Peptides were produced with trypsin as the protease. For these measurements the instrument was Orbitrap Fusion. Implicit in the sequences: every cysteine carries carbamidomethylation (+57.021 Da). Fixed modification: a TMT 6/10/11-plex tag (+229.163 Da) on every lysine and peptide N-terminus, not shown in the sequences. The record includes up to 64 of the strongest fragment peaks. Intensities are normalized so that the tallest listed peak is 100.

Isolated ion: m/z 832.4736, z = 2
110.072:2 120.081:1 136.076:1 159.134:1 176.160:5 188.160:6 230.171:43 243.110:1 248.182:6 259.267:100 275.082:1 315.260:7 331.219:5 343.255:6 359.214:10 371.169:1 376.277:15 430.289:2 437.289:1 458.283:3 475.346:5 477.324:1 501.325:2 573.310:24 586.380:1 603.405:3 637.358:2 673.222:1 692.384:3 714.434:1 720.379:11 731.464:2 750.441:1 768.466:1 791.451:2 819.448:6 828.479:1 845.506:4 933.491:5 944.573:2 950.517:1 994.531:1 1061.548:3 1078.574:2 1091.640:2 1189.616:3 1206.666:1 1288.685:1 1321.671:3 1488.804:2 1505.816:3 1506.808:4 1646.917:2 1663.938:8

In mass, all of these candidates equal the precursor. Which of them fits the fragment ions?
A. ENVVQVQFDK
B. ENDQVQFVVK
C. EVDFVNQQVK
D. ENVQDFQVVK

Option: C; peptide: EVDFVNQQVK. Matches among the b and y ions: 3 for A, 5 for B, 17 for C and 5 for D.

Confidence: almost certain, 99%
Assignments: 230.171 -> whole tag; 573.310 -> b3; 376.277 -> y1; 720.379 -> b4; 359.214 -> b1; 1663.938 -> precursor; 819.448 -> b5; 331.219 -> a1; 475.346 -> y2; 933.491 -> b6; 845.506 -> y5; 603.405 -> y3; 458.283 -> b2; 1061.548 -> b7; 692.384 -> a4; 1189.616 -> b8; 1091.640 -> y7; 731.464 -> y4; 430.289 -> a2; 791.451 -> a5; 944.573 -> y6; 120.081 -> imm(F); 828.479 -> y5-NH3; 1288.685 -> b9; 371.169 -> internal-NQQ; 1206.666 -> y8; 586.380 -> y3-NH3; 714.434 -> y4-NH3